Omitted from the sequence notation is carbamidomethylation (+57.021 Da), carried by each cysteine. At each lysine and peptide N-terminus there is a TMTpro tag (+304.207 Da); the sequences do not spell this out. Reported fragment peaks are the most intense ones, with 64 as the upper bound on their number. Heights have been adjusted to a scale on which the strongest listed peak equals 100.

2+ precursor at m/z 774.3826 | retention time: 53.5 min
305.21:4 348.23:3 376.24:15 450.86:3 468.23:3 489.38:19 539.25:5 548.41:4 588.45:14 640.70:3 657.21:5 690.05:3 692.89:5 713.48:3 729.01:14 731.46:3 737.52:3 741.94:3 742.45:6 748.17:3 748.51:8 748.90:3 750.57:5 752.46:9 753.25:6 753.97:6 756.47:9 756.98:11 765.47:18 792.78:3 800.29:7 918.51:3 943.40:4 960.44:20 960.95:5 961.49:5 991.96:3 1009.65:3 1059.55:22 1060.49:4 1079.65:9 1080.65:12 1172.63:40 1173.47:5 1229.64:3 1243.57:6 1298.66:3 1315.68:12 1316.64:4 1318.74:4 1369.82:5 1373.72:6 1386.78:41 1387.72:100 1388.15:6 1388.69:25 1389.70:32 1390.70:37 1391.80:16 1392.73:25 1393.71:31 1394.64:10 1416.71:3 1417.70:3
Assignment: ALVCTCYGGSR (99%)
Modified residues: only the fixed ones | Monoisotopic mass: 1546.7557 Da | Matched intensity: 27% | Backbone bonds with an ion: 6 of 10 | Protein: Fibronectin (FN1, P02751) | Protein's organism: Homo sapiens | Specificity: one end was not made by the enzyme | Residues whose order the peaks leave open: A1-L2, T5-C6, Y7-G8, G9-S10
Matched peaks:
305.21 4 unassigned
348.23 3 a_1
376.24 15 y_4 or b_1
450.86 3 unassigned
468.23 3 unassigned
489.38 19 b_2
539.25 5 y_5
548.41 4 unassigned
588.45 14 b_3
640.70 3 unassigned
657.21 5 unassigned
690.05 3 unassigned
692.89 5 unassigned
713.48 3 unassigned
729.01 14 unassigned
731.46 3 b_4-NH3
737.52 3 unassigned
741.94 3 unassigned
742.45 6 unassigned
748.17 3 unassigned
748.51 8 b_4
748.90 3 unassigned
750.57 5 unassigned
752.46 9 unassigned
753.25 6 unassigned
753.97 6 unassigned
756.47 9 unassigned
756.98 11 unassigned
765.47 18 parent-H2O++
792.78 3 unassigned
800.29 7 y_7
918.51 3 unassigned
943.40 4 y_8-NH3
960.44 20 y_8
960.95 5 unassigned
961.49 5 unassigned
991.96 3 unassigned
1009.65 3 b_6
1059.55 22 y_9
1060.49 4 y_9 M+1
1079.65 9 unassigned
1080.65 12 unassigned
1172.63 40 y_10 or b_7
1173.47 5 unassigned
1229.64 3 b_8
1243.57 6 unassigned
1298.66 3 unassigned
1315.68 12 unassigned
1316.64 4 unassigned
1318.74 4 unassigned
1369.82 5 unassigned
1373.72 6 b_10
1386.78 41 unassigned
1387.72 100 unassigned
1388.15 6 unassigned
1388.69 25 unassigned
1389.70 32 unassigned
1390.70 37 unassigned
1391.80 16 unassigned
1392.73 25 unassigned
1393.71 31 unassigned
1394.64 10 unassigned
1416.71 3 unassigned
1417.70 3 unassigned

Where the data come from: Material from Homo sapiens was analysed. The study examines changes in RNA-binding proteins in malignant pleural mesothelioma using orthogonal organic phase separation (OOPS). Interfaces (RNA-bound proteins) and inputs (total proteome) of three patient-derived mesothelioma cell lines and healthy primary control cells grown under standard conditions were TMT-multiplexed and analysed, with each deposited result covering all cell lines. Conditions of this sample: material: cultured cells; extract: OOPS interface (RNA-bound proteins); mixed conditions: mesothelioma patient-derived cell lines 7T, 8T, 13T and healthy primary control cells. enzyme=trypsin. Measured on Orbitrap Fusion Lumos (CID). Fragment masses are of low resolution, good to about 0.5 m/z.